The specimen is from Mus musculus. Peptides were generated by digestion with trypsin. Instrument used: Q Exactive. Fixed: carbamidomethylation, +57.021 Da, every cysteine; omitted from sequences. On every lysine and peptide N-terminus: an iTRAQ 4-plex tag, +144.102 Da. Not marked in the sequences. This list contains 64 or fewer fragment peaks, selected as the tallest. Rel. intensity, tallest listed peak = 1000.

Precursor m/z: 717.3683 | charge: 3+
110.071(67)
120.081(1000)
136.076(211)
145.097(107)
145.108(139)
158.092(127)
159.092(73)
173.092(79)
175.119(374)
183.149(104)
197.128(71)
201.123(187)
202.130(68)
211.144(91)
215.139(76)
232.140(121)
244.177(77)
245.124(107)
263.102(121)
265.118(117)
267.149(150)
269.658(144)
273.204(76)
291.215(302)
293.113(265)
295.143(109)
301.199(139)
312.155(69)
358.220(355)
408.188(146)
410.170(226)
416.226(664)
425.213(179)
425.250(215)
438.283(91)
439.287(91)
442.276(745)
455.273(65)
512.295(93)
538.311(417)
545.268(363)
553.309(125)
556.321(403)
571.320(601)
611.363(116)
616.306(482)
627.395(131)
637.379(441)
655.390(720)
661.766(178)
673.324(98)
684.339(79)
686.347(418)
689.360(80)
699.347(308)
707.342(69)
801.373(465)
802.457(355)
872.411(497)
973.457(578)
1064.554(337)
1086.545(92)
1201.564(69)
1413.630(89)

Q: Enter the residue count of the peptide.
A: Peptide length = 18 residues.

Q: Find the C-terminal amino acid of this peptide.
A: R (arginine).

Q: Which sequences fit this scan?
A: VNPTVFFDITADDEPLGR
ID confidence: almost certain, 99%

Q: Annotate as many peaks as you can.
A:
  120.081 immonium F
  145.097 internal TA-CO
  145.108 intact tag
  158.092 y(1)-NH3
  173.092 internal TA
  175.119 y(1)
  183.149 internal PL-CO
  197.128 internal IT-H2O
  201.123 internal TV
  211.144 internal PL
  215.139 internal IT
  232.140 y(2)
  244.177 b(1)
  263.102 internal FD
  267.149 internal FF-CO
  295.143 internal FF
  358.220 b(2)
  410.170 internal FFD
  425.250 y(4)-NH3
  442.276 y(4)
  455.273 b(3)
  538.311 b(4)-H2O
  553.309 y(5)-H2O
  556.321 b(4)
  571.320 y(5)
  627.395 a(5)
  637.379 b(5)-H2O
  655.390 b(5)
  686.347 y(6)
  707.342 internal PTVFFD
  801.373 y(7)
  802.457 b(6)
  872.411 y(8)
  973.457 y(9)
  1064.554 b(8)
  1086.545 y(10)
  1201.564 y(11)